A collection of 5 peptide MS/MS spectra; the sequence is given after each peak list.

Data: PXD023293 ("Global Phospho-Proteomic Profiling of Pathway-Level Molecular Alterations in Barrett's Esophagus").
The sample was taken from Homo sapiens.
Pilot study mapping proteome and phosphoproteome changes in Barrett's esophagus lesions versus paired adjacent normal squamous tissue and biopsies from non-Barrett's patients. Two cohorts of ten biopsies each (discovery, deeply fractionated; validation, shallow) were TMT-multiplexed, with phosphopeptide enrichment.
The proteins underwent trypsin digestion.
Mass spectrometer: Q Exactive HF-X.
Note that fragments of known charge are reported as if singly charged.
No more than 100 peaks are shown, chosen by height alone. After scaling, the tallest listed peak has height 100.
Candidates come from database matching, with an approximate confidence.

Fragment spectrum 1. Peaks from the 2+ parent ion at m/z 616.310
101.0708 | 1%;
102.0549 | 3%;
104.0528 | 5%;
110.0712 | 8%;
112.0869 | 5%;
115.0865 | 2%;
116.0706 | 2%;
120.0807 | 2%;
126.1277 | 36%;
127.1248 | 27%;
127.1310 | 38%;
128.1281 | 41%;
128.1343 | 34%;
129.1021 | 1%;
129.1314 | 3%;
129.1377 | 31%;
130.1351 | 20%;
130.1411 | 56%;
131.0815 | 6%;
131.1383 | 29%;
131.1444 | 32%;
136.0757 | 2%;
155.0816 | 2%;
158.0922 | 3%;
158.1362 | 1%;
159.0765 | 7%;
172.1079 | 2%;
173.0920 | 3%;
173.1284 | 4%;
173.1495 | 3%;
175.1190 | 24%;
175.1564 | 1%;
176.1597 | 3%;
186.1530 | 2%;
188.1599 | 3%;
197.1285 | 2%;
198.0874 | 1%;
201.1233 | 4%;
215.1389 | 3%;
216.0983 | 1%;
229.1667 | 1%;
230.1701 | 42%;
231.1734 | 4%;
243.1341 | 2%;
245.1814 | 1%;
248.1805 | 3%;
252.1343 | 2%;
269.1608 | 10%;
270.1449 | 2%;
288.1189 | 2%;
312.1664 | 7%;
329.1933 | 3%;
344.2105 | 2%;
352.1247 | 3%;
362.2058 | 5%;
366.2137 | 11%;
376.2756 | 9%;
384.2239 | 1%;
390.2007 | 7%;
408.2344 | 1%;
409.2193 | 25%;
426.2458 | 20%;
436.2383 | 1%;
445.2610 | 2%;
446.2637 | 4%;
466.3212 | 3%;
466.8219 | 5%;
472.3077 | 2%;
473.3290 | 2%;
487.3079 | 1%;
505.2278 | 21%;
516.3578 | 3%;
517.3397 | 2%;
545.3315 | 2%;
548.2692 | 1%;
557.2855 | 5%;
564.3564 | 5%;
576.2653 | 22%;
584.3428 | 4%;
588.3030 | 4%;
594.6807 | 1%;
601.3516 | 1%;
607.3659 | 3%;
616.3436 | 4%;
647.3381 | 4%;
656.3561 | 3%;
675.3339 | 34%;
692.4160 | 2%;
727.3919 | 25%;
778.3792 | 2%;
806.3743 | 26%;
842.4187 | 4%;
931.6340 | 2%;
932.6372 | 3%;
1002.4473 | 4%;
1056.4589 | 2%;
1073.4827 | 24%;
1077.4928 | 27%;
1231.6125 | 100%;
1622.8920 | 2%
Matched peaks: 175.1190 is y_1, 329.1933 is y_3, 426.2458 is y_4, 557.2855 is y_5, 656.3561 is y_6, 727.3919 is y_7, 842.4187 is y_8, 390.2007 is b_1, 505.2278 is b_2, 576.2653 is b_3, 675.3339 is b_4, 806.3743 is b_5, 158.0922 is y_1-NH3, 312.1664 is y_3-NH3, 408.2344 is y_4-H2O, 409.2193 is y_4-NH3, 362.2058 is a_1, 548.2692 is a_3, 647.3381 is a_4, 778.3792 is a_5, 1231.6125 is precursor, 252.1343 is int PPG, 104.0528 is Imm-M, 112.0869 is Imm-R-NH3, 230.1701 is whole tag, 126.1277 is tag reporter, 127.1248 is tag reporter, 127.1310 is tag reporter, 128.1281 is tag reporter, 128.1343 is tag reporter, 129.1314 is tag reporter, 129.1377 is tag reporter, 130.1351 is tag reporter, 130.1411 is tag reporter, 131.1383 is tag reporter, 131.1444 is tag reporter, 231.1734 is whole tag isotope
Candidate: (+229.16)-C(+57.02)DAVMPPGR
Estimated confidence: firm, 99%
Modifications: a TMT 6/10/11-plex tag on the N-terminus and carbamidomethylation on C1
Elemental formula: C48[13C]4H87N14[15N]O15S2
Monoisotopic mass: 1230.6052 Da
Taxon: Homo sapiens
Residues whose order the peaks leave open: P7-G8

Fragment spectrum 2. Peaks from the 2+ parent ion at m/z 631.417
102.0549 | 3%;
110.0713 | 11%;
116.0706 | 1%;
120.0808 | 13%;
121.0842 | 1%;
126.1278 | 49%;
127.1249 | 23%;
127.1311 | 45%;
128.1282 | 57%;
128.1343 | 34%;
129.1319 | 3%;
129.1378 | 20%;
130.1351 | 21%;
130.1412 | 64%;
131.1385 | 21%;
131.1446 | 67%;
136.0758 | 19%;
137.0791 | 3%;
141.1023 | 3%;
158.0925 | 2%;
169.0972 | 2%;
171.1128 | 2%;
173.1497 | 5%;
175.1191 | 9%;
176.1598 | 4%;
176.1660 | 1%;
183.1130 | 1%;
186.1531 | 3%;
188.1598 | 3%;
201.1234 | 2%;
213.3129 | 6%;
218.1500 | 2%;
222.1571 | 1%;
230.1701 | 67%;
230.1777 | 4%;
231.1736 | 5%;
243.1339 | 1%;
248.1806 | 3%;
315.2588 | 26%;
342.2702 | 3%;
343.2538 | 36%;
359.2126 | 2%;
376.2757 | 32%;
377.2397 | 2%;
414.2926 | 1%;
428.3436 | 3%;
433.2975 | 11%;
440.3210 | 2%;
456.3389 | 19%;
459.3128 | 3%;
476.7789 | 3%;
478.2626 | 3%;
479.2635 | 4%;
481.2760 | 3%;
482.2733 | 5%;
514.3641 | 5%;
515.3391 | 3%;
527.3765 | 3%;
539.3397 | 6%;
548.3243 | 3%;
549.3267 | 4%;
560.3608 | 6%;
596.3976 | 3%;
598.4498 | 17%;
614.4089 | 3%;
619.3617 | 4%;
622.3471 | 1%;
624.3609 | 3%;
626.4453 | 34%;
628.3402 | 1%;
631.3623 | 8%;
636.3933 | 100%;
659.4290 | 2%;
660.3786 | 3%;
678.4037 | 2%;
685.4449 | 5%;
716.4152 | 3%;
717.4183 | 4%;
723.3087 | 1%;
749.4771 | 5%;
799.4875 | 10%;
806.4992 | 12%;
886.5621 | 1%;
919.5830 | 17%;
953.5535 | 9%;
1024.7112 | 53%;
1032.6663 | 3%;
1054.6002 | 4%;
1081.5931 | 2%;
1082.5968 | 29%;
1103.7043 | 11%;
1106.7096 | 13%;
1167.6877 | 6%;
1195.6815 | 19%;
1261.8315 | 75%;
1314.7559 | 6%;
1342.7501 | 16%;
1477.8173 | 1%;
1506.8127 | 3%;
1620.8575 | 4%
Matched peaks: 376.2757 is y_1, 539.3397 is y_2, 636.3933 is y_3, 749.4771 is y_4, 806.4992 is y_5, 919.5830 is y_6, 343.2538 is b_1, 456.3389 is b_2, 626.4453 is b_4, 886.5621 is b_6, 619.3617 is y_3-NH3, 315.2588 is a_1, 428.3436 is a_2, 598.4498 is a_4, 1261.8315 is precursor, 136.0758 is Imm-Y, 230.1701 is whole tag, 126.1278 is tag reporter, 127.1249 is tag reporter, 127.1311 is tag reporter, 128.1282 is tag reporter, 128.1343 is tag reporter, 129.1319 is tag reporter, 129.1378 is tag reporter, 130.1351 is tag reporter, 130.1412 is tag reporter, 131.1385 is tag reporter, 131.1446 is tag reporter, 137.0791 is Imm-Y isotope, 231.1736 is whole tag isotope
Candidate: (+229.16)-ILGIPYK(+229.16)
Estimated confidence: firm, 98%
Modifications: a TMT 6/10/11-plex tag on the N-terminus and a TMT 6/10/11-plex tag on K7
Elemental formula: C56[13C]8H106N10[15N]2O13
Monoisotopic mass: 1260.8211 Da
Taxon: Homo sapiens
Residues whose order the peaks leave open: none

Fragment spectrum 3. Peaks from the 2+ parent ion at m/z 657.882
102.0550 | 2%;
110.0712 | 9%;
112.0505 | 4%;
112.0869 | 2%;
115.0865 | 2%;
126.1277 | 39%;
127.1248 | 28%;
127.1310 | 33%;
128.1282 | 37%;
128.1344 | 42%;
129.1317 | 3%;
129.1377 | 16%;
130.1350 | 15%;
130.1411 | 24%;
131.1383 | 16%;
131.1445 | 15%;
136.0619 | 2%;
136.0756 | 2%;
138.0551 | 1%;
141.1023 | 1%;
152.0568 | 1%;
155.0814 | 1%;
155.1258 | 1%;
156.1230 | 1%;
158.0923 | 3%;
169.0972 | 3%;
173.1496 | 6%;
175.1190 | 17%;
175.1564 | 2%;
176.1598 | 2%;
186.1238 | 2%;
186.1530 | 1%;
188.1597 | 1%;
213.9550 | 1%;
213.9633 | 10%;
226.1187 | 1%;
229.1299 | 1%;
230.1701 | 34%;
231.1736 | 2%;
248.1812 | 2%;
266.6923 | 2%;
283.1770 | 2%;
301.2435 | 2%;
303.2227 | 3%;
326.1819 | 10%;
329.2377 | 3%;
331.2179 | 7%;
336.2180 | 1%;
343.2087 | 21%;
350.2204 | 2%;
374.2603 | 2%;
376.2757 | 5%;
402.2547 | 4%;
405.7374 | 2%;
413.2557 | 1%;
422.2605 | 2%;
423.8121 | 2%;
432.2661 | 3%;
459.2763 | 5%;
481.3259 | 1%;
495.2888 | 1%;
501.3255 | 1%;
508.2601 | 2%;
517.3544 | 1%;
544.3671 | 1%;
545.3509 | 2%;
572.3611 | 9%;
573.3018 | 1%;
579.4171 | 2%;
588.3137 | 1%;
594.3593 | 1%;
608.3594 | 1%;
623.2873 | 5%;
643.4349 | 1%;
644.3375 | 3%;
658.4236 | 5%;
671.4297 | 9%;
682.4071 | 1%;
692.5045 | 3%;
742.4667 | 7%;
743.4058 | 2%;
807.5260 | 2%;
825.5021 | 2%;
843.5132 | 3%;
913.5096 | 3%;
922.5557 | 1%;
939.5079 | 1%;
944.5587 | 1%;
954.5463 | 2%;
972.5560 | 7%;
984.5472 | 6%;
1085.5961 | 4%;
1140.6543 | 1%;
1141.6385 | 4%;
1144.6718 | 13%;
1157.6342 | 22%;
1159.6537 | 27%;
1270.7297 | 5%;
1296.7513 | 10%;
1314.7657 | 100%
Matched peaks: 175.1190 is y_1, 343.2087 is y_3, 573.3018 is y_5, 644.3375 is y_6, 743.4058 is y_7, 913.5096 is y_9, 984.5472 is y_10, 331.2179 is b_1, 402.2547 is b_2, 459.2763 is b_3, 572.3611 is b_4, 671.4297 is b_5, 742.4667 is b_6, 843.5132 is b_7, 972.5560 is b_8, 1140.6543 is b_10, 158.0923 is y_1-NH3, 229.1299 is y_2-NH3, 326.1819 is y_3-NH3, 825.5021 is b_7-H2O, 954.5463 is b_8-H2O, 303.2227 is a_1, 374.2603 is a_2, 544.3671 is a_4, 643.4349 is a_5, 944.5587 is a_8, 1314.7657 is precursor, 102.0550 is Imm-E, 112.0869 is Imm-R-NH3, 230.1701 is whole tag, 126.1277 is tag reporter, 127.1248 is tag reporter, 127.1310 is tag reporter, 128.1282 is tag reporter, 128.1344 is tag reporter, 129.1317 is tag reporter, 129.1377 is tag reporter, 130.1350 is tag reporter, 130.1411 is tag reporter, 131.1383 is tag reporter, 131.1445 is tag reporter, 231.1736 is whole tag isotope
Candidate: (+229.16)-TAGLVATEPAR
Estimated confidence: firm, 99%
Modifications: a TMT 6/10/11-plex tag on the N-terminus
Elemental formula: C54[13C]4H100N15[15N]O18
Monoisotopic mass: 1313.7506 Da
Taxon: Homo sapiens
Residues whose order the peaks leave open: P9-A10

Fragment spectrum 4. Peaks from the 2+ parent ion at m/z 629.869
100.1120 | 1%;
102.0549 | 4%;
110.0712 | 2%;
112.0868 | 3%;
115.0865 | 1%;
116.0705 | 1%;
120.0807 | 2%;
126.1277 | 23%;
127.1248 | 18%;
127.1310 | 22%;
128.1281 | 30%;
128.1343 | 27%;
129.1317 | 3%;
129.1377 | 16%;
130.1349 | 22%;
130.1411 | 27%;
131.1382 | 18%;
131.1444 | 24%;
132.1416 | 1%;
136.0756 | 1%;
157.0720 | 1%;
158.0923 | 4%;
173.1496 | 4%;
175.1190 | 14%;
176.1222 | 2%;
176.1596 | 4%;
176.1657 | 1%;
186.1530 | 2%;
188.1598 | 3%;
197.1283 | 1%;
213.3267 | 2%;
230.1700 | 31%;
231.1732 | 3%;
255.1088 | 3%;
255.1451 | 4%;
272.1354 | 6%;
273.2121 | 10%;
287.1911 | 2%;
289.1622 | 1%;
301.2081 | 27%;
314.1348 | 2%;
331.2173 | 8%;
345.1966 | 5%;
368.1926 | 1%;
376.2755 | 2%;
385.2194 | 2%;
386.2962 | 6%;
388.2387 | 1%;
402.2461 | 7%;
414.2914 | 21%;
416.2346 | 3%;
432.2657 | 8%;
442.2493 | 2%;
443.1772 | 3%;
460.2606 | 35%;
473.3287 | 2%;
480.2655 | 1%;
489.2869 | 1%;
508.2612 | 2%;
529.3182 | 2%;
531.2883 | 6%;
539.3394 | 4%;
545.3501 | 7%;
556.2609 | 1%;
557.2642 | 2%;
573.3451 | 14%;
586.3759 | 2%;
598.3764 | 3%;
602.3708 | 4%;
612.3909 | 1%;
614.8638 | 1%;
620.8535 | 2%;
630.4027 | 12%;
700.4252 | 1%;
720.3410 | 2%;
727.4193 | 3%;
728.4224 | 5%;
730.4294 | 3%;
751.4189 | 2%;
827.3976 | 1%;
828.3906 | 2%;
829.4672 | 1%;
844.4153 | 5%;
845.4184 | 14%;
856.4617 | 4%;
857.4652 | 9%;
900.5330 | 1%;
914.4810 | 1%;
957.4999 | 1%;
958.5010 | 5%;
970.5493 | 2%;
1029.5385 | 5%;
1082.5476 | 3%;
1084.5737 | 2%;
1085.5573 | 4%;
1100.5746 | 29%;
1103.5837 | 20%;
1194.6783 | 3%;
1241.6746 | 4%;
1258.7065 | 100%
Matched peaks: 175.1190 is y_1, 301.2081 is b_1, 388.2387 is b_2, 489.2869 is b_3, 602.3708 is b_4, 730.4294 is b_5, 900.5330 is b_7, 158.0923 is y_1-NH3, 255.1451 is y_2-NH3, 970.5493 is b_8-NH3, 273.2121 is a_1, 112.0868 is Imm-R-NH3, 230.1700 is whole tag, 126.1277 is tag reporter, 127.1248 is tag reporter, 127.1310 is tag reporter, 128.1281 is tag reporter, 128.1343 is tag reporter, 129.1317 is tag reporter, 129.1377 is tag reporter, 130.1349 is tag reporter, 130.1411 is tag reporter, 131.1382 is tag reporter, 131.1444 is tag reporter, 132.1416 is tag reporter isotope, 176.1222 is y_1 isotope, 231.1732 is whole tag isotope
Candidate: (+229.16)-ASTLQLGSPR
Estimated confidence: good, 90%
Modifications: a TMT 6/10/11-plex tag on the N-terminus
Elemental formula: C51[13C]4H96N15[15N]O17
Monoisotopic mass: 1257.7244 Da
Taxon: Homo sapiens
Residues whose order the peaks leave open: L6-G7, S8-P9

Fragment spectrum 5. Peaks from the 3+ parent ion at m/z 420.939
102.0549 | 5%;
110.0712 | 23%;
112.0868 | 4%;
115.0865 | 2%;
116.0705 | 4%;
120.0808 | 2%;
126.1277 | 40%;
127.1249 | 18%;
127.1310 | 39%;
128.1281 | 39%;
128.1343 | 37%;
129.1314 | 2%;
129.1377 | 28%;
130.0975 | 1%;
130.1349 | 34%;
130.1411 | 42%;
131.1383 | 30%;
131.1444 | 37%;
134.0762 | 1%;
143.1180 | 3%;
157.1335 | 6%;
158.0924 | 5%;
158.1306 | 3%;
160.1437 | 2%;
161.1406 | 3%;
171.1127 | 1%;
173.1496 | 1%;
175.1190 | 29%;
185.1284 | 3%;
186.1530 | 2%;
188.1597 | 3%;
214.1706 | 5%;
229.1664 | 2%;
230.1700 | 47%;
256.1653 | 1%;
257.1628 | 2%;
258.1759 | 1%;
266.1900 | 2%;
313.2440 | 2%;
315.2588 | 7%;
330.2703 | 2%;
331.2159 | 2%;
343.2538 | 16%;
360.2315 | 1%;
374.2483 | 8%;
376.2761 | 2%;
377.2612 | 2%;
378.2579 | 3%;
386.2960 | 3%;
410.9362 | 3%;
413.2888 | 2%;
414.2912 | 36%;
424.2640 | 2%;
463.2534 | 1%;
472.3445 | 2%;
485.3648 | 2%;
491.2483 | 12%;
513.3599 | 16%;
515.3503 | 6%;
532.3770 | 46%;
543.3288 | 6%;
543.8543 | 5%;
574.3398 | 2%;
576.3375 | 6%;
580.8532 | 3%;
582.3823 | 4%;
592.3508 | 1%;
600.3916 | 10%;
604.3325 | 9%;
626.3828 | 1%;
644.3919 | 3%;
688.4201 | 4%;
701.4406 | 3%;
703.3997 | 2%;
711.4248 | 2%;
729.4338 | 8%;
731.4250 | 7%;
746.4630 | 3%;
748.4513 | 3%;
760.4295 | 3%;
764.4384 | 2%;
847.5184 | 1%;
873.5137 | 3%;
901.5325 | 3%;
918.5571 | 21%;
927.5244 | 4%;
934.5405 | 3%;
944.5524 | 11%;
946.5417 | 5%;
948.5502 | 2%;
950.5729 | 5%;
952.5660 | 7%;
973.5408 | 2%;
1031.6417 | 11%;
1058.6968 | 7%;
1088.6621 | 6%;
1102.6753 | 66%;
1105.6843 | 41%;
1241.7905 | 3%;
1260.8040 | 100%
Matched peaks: 175.1190 is y_1, 532.3770 is y_2, 331.2159 is y_3++, 748.4513 is y_4, 847.5184 is y_5, 424.2640 is y_5++, 918.5571 is y_6, 343.2538 is b_1, 414.2912 is b_2, 513.3599 is b_3, 600.3916 is b_4, 729.4338 is b_5, 543.8543 is b_6++, 158.0924 is y_1-NH3, 515.3503 is y_2-NH3, 258.1759 is y_2-NH3++, 644.3919 is y_3-NH3, 731.4250 is y_4-NH3, 901.5325 is y_6-NH3, 582.3823 is b_4-H2O, 711.4248 is b_5-H2O, 315.2588 is a_1, 386.2960 is a_2, 485.3648 is a_3, 701.4406 is a_5, 1260.8040 is precursor, 574.3398 is int SEK(+229.16), 102.0549 is Imm-E, 112.0868 is Imm-R-NH3, 230.1700 is whole tag, 126.1277 is tag reporter, 127.1249 is tag reporter, 127.1310 is tag reporter, 128.1281 is tag reporter, 128.1343 is tag reporter, 129.1314 is tag reporter, 129.1377 is tag reporter, 130.1349 is tag reporter, 130.1411 is tag reporter, 131.1383 is tag reporter, 131.1444 is tag reporter
Candidate: (+229.16)-IAVSEK(+229.16)R
Estimated confidence: firm, 99%
Modifications: a TMT 6/10/11-plex tag on the N-terminus and a TMT 6/10/11-plex tag on K6
Elemental formula: C50[13C]8H103N13[15N]2O15
Monoisotopic mass: 1259.7967 Da
Taxon: Homo sapiens
Residues whose order the peaks leave open: none